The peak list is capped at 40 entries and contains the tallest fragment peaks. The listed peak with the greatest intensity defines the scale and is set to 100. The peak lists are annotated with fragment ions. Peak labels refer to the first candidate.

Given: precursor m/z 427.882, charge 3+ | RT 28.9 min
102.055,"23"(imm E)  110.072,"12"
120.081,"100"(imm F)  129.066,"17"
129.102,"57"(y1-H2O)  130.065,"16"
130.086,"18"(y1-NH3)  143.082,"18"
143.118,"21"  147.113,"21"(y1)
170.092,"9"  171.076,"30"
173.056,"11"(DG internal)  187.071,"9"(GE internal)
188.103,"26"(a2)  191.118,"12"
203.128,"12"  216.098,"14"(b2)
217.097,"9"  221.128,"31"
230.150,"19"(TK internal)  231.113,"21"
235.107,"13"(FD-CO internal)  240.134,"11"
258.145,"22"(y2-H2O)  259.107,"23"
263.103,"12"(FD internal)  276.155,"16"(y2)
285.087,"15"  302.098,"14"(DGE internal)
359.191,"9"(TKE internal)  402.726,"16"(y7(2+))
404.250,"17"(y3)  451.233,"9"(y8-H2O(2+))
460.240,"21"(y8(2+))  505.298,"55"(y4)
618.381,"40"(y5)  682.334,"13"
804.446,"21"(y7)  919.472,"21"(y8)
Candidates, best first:
- NTFDGELTKEK | firm, 99%
Mods: none; Calculated mass: 1280.6248 Da; Bond coverage: 8 of 10; Measured neutral mass: 1280.624 Da

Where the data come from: Sampled organism(s): Dicentrarchus labrax. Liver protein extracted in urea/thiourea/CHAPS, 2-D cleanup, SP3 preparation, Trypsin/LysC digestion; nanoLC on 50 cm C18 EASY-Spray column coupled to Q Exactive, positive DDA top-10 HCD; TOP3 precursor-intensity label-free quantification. Recorded for this sample: material: liver; time: 85 days of feeding. Peptides were produced with trypsin as the protease. Instrument | Q Exactive.